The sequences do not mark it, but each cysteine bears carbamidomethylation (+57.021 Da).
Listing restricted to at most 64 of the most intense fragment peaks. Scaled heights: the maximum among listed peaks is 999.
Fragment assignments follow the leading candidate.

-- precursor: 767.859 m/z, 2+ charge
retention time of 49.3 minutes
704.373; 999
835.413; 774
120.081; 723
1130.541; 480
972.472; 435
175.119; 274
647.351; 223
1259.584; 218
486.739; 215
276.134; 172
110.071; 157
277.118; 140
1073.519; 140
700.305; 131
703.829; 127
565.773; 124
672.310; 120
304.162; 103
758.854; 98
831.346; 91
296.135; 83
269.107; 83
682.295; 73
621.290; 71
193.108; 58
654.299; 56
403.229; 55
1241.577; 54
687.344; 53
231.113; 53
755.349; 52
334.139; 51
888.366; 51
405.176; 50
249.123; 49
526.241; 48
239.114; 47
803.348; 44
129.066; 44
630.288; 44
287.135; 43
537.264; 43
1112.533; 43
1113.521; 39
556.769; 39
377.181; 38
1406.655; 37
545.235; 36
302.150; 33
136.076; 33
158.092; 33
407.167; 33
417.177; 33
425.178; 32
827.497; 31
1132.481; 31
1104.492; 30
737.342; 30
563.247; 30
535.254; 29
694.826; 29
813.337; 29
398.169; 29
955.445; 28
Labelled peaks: y1 = 175.119; y2 = 304.162; y3 = 403.229; y5 = 647.351; y6 = 704.373; y7 = 835.413; y8 = 972.472; y8^2+ = 486.739; y9 = 1073.519; y9^2+ = 537.264; y10 = 1130.541; y10^2+ = 565.773; y11 = 1259.584; y12 = 1406.655; y12^2+ = 703.829; b2 = 129.066; b3 = 276.134; b4 = 405.176; b6 = 563.247; b7 = 700.305; b8 = 831.346; b9 = 888.366; b11 = 1132.481; y1-NH3 = 158.092; y2-NH3 = 287.135; y6-NH3 = 687.344; y8-NH3 = 955.445; y10-H2O = 1112.533; y10-NH3 = 1113.521; y10-H2O^2+ = 556.769; y11-H2O = 1241.577; y11-H2O^2+ = 621.290; y12-H2O^2+ = 694.826; b6-H2O = 545.235; b7-H2O = 682.295; b8-H2O = 813.337; b8-H2O^2+ = 407.167; a4 = 377.181; a6 = 535.254; a7 = 672.310; a8 = 803.348; a11 = 1104.492; parent-H2O^2+ = 758.854; internal TH = 239.114; internal FE-CO = 249.123; internal HM = 269.107; internal FE = 277.118; internal GTH = 296.135; internal GPF = 302.150; internal FEG = 334.139; internal EGTH = 425.178; imm(H) = 110.071; imm(F) = 120.081
Peptide call: GAFEGTHMGPFVER (99%)
Molecular formula: C68H99N19O20S
Bond coverage: 11 of 13
Protein match: EH domain-containing protein 2 (EHD2, Q9NZN4)

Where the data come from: The sample is from Homo sapiens. Sample details: clinical group: histologically normal; time: adult; material: urinary bladder; extract: basic reversed-phase peptide fractionation; method: basic reversed-phase fractionation, LTQ Orbitrap Elite; fraction: 10. Fragmented using HCD.